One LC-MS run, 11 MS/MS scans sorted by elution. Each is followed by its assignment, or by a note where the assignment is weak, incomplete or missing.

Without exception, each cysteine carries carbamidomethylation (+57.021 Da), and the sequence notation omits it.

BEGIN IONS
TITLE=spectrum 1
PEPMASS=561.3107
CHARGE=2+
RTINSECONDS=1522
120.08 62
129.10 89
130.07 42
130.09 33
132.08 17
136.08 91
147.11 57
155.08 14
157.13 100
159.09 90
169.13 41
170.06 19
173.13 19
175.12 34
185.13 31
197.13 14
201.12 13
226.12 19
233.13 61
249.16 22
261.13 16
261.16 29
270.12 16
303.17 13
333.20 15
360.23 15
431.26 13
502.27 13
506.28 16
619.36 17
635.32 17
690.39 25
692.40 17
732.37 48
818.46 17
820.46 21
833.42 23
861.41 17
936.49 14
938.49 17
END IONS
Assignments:
mz,ion
175.12,y1 +R
506.28,y4 +SML
619.36,y5 +L
690.39,y6 +A
818.46,y7 +Q
155.08,b2-H2O
Proposed peptide: ATQQALSMLR as its M+3 isotope
Confidence: probable
Could also be: none
Mods: none
Formula: C46H83N15O15S
Intensity explained: 10%
Cleavages seen: 5 of 9
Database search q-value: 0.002
Residues the ladder does not order: A1-Q3, S7-L9

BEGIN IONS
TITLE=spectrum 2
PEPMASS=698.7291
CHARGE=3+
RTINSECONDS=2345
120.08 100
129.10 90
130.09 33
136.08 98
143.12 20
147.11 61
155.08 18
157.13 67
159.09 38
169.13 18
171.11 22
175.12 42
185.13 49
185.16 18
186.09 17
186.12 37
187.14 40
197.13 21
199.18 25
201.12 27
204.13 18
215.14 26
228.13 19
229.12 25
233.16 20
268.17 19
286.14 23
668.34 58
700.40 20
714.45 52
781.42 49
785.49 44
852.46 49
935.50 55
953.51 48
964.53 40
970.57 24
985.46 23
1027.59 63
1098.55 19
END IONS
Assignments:
mz,ion
147.11,y1 +K
714.45,y7
785.49,y8 +A
970.57,y10 +GQ
1027.59,y11 +G
668.34,b6
781.42,b7 +L
852.46,b8 +A
953.51,b9 +T
129.10,y1-H2O
130.09,y1-NH3
935.50,b9-H2O
228.13,LGG internal
286.14,DGL internal
Proposed peptide: ERPDGLLATLGGQAGLNLAVK as its M+1 isotope
Confidence: probable
Could also be: none
Mods: none
Formula: C91H157N27O29
Intensity explained: 44%
Cleavages seen: 9 of 20
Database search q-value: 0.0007
Residues the ladder does not order: E1-L6, G12-Q13, G15-V20

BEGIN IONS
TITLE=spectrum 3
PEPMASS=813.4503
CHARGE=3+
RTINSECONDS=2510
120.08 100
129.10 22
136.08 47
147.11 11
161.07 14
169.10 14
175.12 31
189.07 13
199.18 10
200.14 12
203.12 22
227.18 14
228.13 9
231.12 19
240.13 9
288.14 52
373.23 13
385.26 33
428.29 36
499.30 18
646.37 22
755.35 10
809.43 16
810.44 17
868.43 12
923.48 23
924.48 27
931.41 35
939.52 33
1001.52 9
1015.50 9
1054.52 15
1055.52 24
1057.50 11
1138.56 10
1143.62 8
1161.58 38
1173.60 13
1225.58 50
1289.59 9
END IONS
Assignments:
mz,ion
147.11,y1 +K
428.29,y4 +PAL
939.52,y9
129.10,y1-H2O
240.13,b2-H2O
Proposed peptide: EKGMNDVLIIGGGVIPEGDIPALK as its M+3 isotope
Confidence: uncertain
Could also be: none

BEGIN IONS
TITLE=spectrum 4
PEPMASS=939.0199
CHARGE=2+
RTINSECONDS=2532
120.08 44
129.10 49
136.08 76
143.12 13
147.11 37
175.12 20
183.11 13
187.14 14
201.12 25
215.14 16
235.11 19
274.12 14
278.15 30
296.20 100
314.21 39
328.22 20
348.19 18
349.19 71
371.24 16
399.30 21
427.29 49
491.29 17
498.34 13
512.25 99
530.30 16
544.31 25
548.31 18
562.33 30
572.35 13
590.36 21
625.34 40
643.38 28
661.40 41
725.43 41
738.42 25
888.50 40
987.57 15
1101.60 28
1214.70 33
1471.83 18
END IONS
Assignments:
mz,ion
175.12,y1 +R
371.24,y3 +PV
725.43,y7
888.50,y8 +Y
987.57,y9 +V
1101.60,y10 +N
1214.70,y11 +L
1471.83,y14 +SGI
235.11,b2 +FS
274.12,b3-H2O
296.20,VPV internal
120.08,immonium F
136.08,immonium Y
Proposed peptide: FSGISGILNVYPASVPVR as its M+1 isotope
Confidence: secure
Could also be: none
Mods: none
Formula: C87H138N22O24
Intensity explained: 37%
Cleavages seen: 9 of 17
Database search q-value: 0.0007
Residues the ladder does not order: F1-S2, G3-I4, S5-I7, P12-V15, P16-V17

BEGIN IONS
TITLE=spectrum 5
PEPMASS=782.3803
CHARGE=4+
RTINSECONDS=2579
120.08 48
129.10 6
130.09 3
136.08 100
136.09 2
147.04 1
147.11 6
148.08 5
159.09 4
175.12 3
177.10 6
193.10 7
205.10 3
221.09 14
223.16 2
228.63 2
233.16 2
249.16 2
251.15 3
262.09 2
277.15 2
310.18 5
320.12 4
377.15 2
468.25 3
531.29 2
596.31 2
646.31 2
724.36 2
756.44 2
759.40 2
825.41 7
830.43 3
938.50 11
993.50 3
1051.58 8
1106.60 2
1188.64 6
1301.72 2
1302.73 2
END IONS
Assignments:
mz,ion
147.11,y1 +K
310.18,y2 +Y
468.25,y4 +GT
596.31,y5 +Q
724.36,y6 +Q
825.41,y7 +T
938.50,y8 +L
1051.58,y9 +L
1188.64,y10 +H
1301.72,y11 +L
221.09,b2 +YG
129.10,y1-H2O
130.09,y1-NH3
193.10,a2
177.10,GF-CO internal
205.10,GF internal
223.16,LH-CO internal
249.16,YL-CO internal
251.15,LH internal
277.15,YL internal
320.12,FGN(deam) internal
377.15,GFGN(deam) internal
120.08,immonium F
136.08,immonium Y
159.09,immonium W
1302.73,y11 isotope
Proposed peptide: YGFGN(deam)VQGDHWLGTEYLHLLTQQGTYK
Confidence: uncertain
Could also be: YGFGNVQGDHWLGTEYLHLLTQQGTYK as its M+1 isotope - outside chance; YGFGNVQ(deam)GDHWLGTEYLHLLTQQGTYK - outside chance
The extra dalton could be deamidation or an isotope peak.

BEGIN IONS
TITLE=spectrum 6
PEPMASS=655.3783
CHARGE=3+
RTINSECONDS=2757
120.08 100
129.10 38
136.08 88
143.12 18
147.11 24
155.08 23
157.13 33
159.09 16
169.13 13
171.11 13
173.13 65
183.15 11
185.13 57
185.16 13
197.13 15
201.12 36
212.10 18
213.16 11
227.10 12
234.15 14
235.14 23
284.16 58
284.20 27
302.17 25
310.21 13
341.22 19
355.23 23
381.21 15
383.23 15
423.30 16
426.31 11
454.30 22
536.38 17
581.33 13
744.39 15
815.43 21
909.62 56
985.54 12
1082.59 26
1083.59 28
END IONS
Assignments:
mz,ion
147.11,y1 +K
234.15,y2 +S
381.21,y3 +F
581.33,y5 +SI
744.39,y6 +Y
815.43,y7 +A
985.54,y9 +GI
1082.59,y10 +P
185.13,b2 +IA
284.20,b3 +V
454.30,b5 +LG
129.10,y1-H2O
157.13,a2
426.31,a5
143.12,AV-CO internal
155.08,PG internal
171.11,AV internal
173.13,SI-CO internal
201.12,SI internal
212.10,PN internal
213.16,VL internal
341.22,AVLG internal
120.08,immonium F
136.08,immonium Y
1083.59,y10 isotope
Proposed peptide: IAVLGIPNTPGIAYSIFSK as its M+3 isotope
Confidence: secure
Could also be: none
Mods: none
Formula: C93H149N21O25
Intensity explained: 70%
Cleavages seen: 11 of 18
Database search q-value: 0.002
Residues the ladder does not order: I1-A2, L4-G5, I6-T9, G11-I12, S15-I16

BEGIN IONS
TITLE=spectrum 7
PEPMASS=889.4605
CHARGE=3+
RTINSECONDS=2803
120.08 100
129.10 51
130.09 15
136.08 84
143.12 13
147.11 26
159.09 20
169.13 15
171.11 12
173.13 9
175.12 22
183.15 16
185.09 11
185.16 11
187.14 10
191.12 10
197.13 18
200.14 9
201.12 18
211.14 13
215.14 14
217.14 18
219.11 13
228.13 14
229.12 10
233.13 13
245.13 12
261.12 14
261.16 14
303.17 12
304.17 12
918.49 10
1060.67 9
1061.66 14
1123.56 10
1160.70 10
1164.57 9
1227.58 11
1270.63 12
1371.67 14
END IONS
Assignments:
mz,ion
147.11,y1 +K
261.16,y2 +N
918.49,y8
219.11,b2 +FA
129.10,y1-H2O
130.09,y1-NH3
1164.57,y21-NH3++
191.12,a2
120.08,immonium F
Proposed peptide: FATTLNQGMELLNAEIESLKAENK as its M+2 isotope
Confidence: uncertain
Could also be: none

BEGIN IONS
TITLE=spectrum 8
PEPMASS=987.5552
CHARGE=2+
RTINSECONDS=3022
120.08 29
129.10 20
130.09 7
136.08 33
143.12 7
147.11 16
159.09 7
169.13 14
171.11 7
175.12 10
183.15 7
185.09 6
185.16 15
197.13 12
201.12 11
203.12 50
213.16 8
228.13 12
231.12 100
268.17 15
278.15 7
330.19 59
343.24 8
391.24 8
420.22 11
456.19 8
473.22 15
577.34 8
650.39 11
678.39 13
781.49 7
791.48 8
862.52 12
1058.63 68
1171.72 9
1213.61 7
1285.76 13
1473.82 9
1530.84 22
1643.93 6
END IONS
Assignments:
mz,ion
147.11,y1 +K
278.15,y2 +M
391.24,y3 +L
577.34,y5 +SV
678.39,y6 +T
791.48,y7 +L
862.52,y8 +A
1058.63,y10 +PV
1171.72,y11 +L
1285.76,y12 +N
1473.82,y14 +GM
1530.84,y15 +G
1643.93,y16 +I
231.12,b2 +MV
330.19,b3 +V
129.10,y1-H2O
130.09,y1-NH3
203.12,a2
143.12,IG-CO internal
169.13,PV-CO internal
171.11,IG internal
185.16,VI-CO internal
197.13,PV internal
213.16,VI internal
228.13,NL internal
268.17,PVA internal
Proposed peptide: MVVIGGMNLPVALTSVLMK as its M+1 isotope
Confidence: secure
Could also be: none
Mods: none
Formula: C88H157N21O23S3
Intensity explained: 76%
Cleavages seen: 14 of 18
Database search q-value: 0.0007
Residues the ladder does not order: M1-V2, G6-M7, P10-V11, S15-V16

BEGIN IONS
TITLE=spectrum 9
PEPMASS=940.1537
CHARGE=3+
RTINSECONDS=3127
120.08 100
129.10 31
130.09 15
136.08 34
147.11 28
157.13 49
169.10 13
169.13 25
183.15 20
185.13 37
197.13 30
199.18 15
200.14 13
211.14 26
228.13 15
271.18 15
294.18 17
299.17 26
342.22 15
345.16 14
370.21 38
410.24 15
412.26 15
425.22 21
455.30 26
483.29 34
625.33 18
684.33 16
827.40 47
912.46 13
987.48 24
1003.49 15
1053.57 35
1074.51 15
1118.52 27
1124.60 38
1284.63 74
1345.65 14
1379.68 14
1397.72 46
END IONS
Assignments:
mz,ion
147.11,y1 +K
684.33,y5
1003.49,y8 +GYV
1118.52,y9 +D
1345.65,y11 +NI
129.10,y1-H2O
130.09,y1-NH3
410.24,b4-H2O
199.18,a2
120.08,immonium F
136.08,immonium Y
Proposed peptide: LLNSLDFYVLPVVNIDGYVYSWTK
Confidence: uncertain
Could also be: none

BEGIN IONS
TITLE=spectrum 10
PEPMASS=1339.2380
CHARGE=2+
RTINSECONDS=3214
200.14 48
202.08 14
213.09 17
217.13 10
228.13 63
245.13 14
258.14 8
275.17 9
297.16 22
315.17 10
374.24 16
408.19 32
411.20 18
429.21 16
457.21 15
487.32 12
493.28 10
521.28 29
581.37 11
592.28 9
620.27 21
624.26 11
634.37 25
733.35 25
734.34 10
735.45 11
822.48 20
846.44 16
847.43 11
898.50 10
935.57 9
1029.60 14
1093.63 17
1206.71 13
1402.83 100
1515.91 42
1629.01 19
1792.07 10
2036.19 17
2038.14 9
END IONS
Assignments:
mz,ion
275.17,y2 +QK
374.24,y3 +V
487.32,y4 +I
735.45,y6 +TF
822.48,y7 +S
1093.63,y10 +SAL
1206.71,y11 +L
1402.83,y13 +PV
1515.91,y14 +L
1629.01,y15 +I
1792.07,y16 +Y
2036.19,y18 +PF
228.13,b2 +NL
315.17,b3 +S
429.21,b4 +N
258.14,y2-NH3
297.16,b3-H2O
411.20,b4-H2O
624.26,b6-NH3
200.14,a2
202.08,SN internal
213.09,PD internal
217.13,PF-CO internal
245.13,PF internal
408.19,PFY internal
457.21,PDPF internal
521.28,PFYI internal
581.37,PVLSAL internal
Proposed peptide: NLSNPDPFYILPVLSALSTFIVQK as its M+1 isotope
Confidence: secure
Could also be: none
Mods: none
Formula: C127H198N28O35
Intensity explained: 79%
Cleavages seen: 15 of 23
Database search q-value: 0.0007
Residues the ladder does not order: N1-L2, P5-D6, P7-F8, P12-V13, S15-L17, T19-F20, Q23-K24

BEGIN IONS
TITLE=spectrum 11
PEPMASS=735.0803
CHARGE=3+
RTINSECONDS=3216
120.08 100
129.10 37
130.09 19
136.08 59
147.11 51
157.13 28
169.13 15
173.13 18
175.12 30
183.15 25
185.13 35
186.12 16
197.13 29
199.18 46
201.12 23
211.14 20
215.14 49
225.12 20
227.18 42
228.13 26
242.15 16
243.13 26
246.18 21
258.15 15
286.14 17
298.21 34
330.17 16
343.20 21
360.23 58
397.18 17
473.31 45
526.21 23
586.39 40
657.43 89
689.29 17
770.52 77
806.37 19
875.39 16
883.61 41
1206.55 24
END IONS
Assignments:
mz,ion
147.11,y1 +K
246.18,y2 +V
360.23,y3 +N
473.31,y4 +L
586.39,y5 +L
657.43,y6 +A
770.52,y7 +L
883.61,y8 +L
243.13,b2 +EL
1206.55,b11
129.10,y1-H2O
130.09,y1-NH3
343.20,y3-NH3
225.12,b2-H2O
397.18,b4-H2O
526.21,b5-H2O
689.29,b6-H2O
875.39,b8-H2O
215.14,a2
157.13,AI-CO internal
173.13,SL-CO internal
185.13,AI internal
199.18,IL-CO internal
201.12,SL internal
227.18,IL internal
228.13,LN internal
298.21,AIL internal
136.08,immonium Y
Proposed peptide: ELGDEYVSLEAILLALLNVK as its M+1 isotope
Confidence: secure
Could also be: none
Mods: none
Formula: C101H168N22O32
Intensity explained: 76%
Cleavages seen: 10 of 19
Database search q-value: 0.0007
Residues the ladder does not order: E1-L2, G3-A11

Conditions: Proteins were subjected to digestion with trypsin. Instrument: Q Exactive HF; fragmentation: HCD.